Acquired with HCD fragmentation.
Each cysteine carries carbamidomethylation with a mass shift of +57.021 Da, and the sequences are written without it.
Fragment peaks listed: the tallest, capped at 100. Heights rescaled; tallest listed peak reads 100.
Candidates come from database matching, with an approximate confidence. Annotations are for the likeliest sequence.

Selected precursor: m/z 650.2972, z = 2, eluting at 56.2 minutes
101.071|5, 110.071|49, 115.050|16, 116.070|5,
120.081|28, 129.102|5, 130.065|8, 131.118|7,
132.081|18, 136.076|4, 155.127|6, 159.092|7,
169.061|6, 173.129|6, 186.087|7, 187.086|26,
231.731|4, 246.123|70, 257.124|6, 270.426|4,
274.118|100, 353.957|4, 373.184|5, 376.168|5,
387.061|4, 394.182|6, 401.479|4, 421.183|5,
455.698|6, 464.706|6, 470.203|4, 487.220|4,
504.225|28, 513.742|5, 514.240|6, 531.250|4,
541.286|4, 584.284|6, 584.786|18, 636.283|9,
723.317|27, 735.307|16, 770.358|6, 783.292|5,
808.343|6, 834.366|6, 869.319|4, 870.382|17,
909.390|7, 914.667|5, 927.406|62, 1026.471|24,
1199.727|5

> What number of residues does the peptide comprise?
Residue count: 12.

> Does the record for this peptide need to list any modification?
No modifications to list.

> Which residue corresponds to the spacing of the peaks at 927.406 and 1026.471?
The gap is 99.065, which matches valine (V), residue mass 99.068.

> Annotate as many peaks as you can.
{"y2 +HT": 257.124, "y3 +H": 394.182, "y6 +GGQ": 636.283, "y7 +S": 723.317, "y8 +F": 870.382, "y9 +G": 927.406, "y10 +V": 1026.471, "y10^2": 513.742, "b2 +SW": 274.118, "b3 +V": 373.184, "y3-H2O": 376.168, "y4-H2O": 504.225, "y9-H2O": 909.390, "y9-NH3^2": 455.698, "a2": 246.123, "int GG": 115.050, "int GQ": 186.087, "immonium Q": 101.071, "immonium H": 110.071, "immonium F": 120.081, "immonium W": 159.092, "y10^2+i": 514.240}

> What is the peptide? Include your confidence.
#1 SWVGFSGGQHHT | almost certain, 99%

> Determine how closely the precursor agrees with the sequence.
Theory gives m/z 650.2969; the error is then +0.5 ppm.

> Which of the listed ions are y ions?
y2, y3, y6, y7, y8, y9 and y10.

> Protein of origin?
Regulator of chromosome condensation (RCC1, P18754), residues 295 to 306.

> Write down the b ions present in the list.
b2 and b3.